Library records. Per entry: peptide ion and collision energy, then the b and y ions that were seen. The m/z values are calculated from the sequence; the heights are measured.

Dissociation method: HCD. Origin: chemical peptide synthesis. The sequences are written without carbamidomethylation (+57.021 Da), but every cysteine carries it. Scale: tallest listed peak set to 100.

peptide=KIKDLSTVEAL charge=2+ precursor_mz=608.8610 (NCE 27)
• 132.1019/33 y1
• 203.1390/56 y2
• 242.1863/7 b2
• 332.1816/15 y3
• 370.2813/6 b3
• 393.7396/5 b7++
• 431.2500/4 y4
• 443.2738/12 b8++
• 485.3082/8 b4
• 507.7951/80 b9++
• 532.2977/2 y5
• 543.3137/100 b10++
• 598.3923/14 b5
• 619.3297/3 y6
• 685.4243/11 b6
• 732.4138/2 y7
• 786.4720/15 b7
• 885.5404/56 b8
• 975.5357/8 y9
• 1014.5830/65 b9
• 1085.6201/22 b10
• 1088.6198/6 y10

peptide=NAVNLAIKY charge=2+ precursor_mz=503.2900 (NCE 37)
• 182.0812/14 y1
• 186.0873/80 b2
• 285.1557/46 b3
• 310.1761/100 y2
• 423.2602/25 y3
• 494.2973/24 y4
• 512.2827/6 b5
• 583.3198/3 b6
• 607.3813/10 y5
• 721.4243/23 y6
• 820.4927/16 y7
• 891.5298/4 y8

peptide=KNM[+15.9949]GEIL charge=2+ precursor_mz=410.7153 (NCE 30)
• 132.1019/100 y1
• 224.1047/2 b4++
• 243.1452/4 b2
• 245.1860/21 y2
• 288.6259/8 b5++
• 390.1806/6 b3
• 447.2020/9 b4
• 576.2446/66 b5
• 689.3287/48 b6